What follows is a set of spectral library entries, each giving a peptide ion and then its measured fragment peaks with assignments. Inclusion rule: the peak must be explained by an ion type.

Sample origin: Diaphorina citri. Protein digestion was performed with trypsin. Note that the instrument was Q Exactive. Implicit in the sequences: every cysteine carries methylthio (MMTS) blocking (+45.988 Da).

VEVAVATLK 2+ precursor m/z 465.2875
(72.081 100) <Imm-V>
(84.045 9) <Imm-E-18>
(84.081 8) <Imm-K-17>
(86.097 43) <Imm-L/I>
(102.055 17) <Imm-E>
(129.102 14) <y1-18>
(143.118 12) <int. VA-28>
(147.113 9) <y1>
(171.112 9) <int. VA>
(201.123 43) <a2>
(215.140 5) <int. TL>
(229.118 31) <b2>
(260.195 5) <y2>
(361.243 9) <y3>
(432.281 10) <y4>
(531.350 4) <y5>
(602.385 16) <y6>
(701.457 15) <y7>
Reliability: 99%

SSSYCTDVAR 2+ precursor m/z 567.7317
(88.040 13) <Imm-D>
(136.076 100) <Imm-Y>
(147.076 46) <a2>
(157.061 35) <b2-18>
(175.071 27) <b2>
(175.119 37) <y1>
(244.092 43) <b3-18>
(246.156 10) <y2>
(262.103 7) <b3>
(345.225 35) <y3>
(366.081 6) <int. CTD>
(460.252 13) <y4>
(561.301 36) <y5>
(710.296 78) <y6>
(873.363 37) <y7>
(960.388 24) <y8>
Reliability: 99%

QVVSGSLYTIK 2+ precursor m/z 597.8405
(84.045 18) <Imm-Q-17>
(84.081 23) <Imm-K-17>
(86.097 84) <Imm-L/I>
(101.071 10) <a1>
(129.102 47) <y1-18>
(130.086 23) <y1-17>
(136.075 53) <Imm-Y>
(147.113 55) <y1>
(159.113 9) <int. VS-28>
(187.108 13) <int. VS>
(200.139 100) <a2>
(210.124 32) <b2-18>
(211.107 15) <b2-17>
(228.133 35) <b2>
(260.197 17) <y2>
(309.191 10) <b3-18>
(310.178 10) <b3-17>
(327.204 7) <b3>
(361.245 18) <y3>
(524.309 14) <y4>
(540.281 10) <b6-18>
(588.835 44) <precursor-18^2+>
(724.426 13) <y6>
(781.443 33) <y7>
(816.430 8) <b8-18>
(868.476 73) <y8>
(967.547 50) <y9>
Reliability: 99%